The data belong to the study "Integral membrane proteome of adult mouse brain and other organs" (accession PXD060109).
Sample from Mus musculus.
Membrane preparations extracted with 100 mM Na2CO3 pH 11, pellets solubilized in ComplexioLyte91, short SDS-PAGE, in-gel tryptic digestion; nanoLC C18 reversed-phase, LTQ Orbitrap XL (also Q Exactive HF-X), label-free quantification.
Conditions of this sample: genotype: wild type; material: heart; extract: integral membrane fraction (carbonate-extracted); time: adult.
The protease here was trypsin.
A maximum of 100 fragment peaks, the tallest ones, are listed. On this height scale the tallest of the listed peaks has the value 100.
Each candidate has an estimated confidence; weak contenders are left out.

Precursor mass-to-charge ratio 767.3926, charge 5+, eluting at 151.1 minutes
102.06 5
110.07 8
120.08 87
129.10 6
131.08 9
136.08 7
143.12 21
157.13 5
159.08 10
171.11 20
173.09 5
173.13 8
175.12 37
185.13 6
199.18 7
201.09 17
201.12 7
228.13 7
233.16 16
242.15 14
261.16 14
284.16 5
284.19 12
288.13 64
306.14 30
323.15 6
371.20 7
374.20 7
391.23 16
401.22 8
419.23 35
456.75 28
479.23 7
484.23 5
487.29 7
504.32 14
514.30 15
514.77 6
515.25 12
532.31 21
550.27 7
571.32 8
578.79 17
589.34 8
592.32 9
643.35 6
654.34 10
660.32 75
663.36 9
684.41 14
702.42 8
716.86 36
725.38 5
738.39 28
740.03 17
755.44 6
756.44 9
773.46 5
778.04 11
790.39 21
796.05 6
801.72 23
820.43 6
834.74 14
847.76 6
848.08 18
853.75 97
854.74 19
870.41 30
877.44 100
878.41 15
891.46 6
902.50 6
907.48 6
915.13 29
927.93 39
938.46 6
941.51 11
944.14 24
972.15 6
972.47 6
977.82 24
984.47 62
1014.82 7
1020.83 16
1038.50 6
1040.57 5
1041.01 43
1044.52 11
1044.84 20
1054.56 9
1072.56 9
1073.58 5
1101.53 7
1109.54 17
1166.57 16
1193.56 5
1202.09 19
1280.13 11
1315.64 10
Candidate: GTFLLGLAETSLAGVANHLLDC[Carbamidomethyl]FIYEDQIRPQDR - 99%
Chemical formula: C170H266N46O53S; Calculated monoisotopic mass: 3831.9254 Da; Mass error: +0.3 ppm; Share of listed intensity explained: 81%; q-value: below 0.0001
Ions assigned: imm(E) at 102.06, imm(H) at 110.07, imm(F) at 120.08, a2 at 131.08, imm(Y) at 136.08, int. LG-CO at 143.12, int. LA-CO at 157.13, b2 at 159.08, int. LG at 171.11, int. AE-CO at 173.09, int. SL-CO at 173.13, y1 at 175.12, int. LA at 185.13, int. AE at 201.09, int. SL at 201.12, int. AGV at 228.13, int. FL-CO at 233.16, int. QI at 242.15, int. FL at 261.16, int. LLG at 284.19, b3-H2O at 288.13, b3 at 306.14, int. ANH at 323.15, a4 at 391.23, b4-H2O at 401.22, b4 at 419.23, y7++ at 456.75, a5 at 504.32, b5-H2O at 514.30, y4 at 515.25, b5 at 532.31, b6-H2O at 571.32, y9++ at 578.79, b6 at 589.34, y10++ at 660.32, b7-H2O at 684.41, b7 at 702.42, y11++ at 716.86, y17+++ at 740.03, b8-H2O at 755.44, b8 at 773.46, y18+++ at 778.04, y12++ at 790.39, y19+++ at 801.72, y20+++ at 834.74, y21+++ at 853.75, y13++ at 870.41, y22+++ at 877.44, b9 at 902.50, y23+++ at 915.13, y14++ at 927.93, y24+++ at 944.14, y25+++ at 977.82, y15++ at 984.47, y26+++ at 1020.83, y16++ at 1041.01, y17++ at 1109.54, y18++ at 1166.57, y19-NH3++ at 1193.56, y19++ at 1202.09, y21++ at 1280.13, y22++ at 1315.64